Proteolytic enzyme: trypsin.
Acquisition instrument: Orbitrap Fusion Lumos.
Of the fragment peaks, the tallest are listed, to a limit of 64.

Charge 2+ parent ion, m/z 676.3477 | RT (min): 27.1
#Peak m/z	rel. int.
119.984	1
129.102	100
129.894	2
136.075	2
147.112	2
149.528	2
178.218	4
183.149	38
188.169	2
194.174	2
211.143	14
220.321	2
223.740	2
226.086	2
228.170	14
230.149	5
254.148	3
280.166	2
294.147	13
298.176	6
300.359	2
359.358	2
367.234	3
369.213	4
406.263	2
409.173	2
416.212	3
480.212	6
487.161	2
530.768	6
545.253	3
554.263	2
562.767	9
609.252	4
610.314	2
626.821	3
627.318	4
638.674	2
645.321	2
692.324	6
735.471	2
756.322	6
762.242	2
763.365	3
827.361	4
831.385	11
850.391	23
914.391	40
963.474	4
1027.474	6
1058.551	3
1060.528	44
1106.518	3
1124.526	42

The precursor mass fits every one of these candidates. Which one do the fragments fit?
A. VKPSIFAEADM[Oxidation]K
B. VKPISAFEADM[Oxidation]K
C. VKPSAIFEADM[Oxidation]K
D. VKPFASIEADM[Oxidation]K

Option B: VKPISAFEADM[Oxidation]K. Series b and y, matched ions: 12 for A, 14 for B, 12 for C and 11 for D.

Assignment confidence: 0.99
Explained peaks:
129.102	y1-18
1060.528	y10-64
1124.526	y10
914.391	y8
850.391	y8-64
228.170	b2
211.143	b2-17
294.147	y2
562.767	y10^2+
756.322	y6
480.212	y4
530.768	y10-64^2+
692.324	y6-64
298.176	internal PIS
1027.474	y9
230.149	y2-64
827.361	y7
609.252	y5
963.474	y9-64
369.213	internal PISA
1106.518	y10-18
1058.551	b10
545.253	y5-64
763.365	y7-64
626.821	y11^2+
416.212	y4-64
409.173	y3
645.321	internal PISAFE
280.166	internal PIS-18
147.112	y1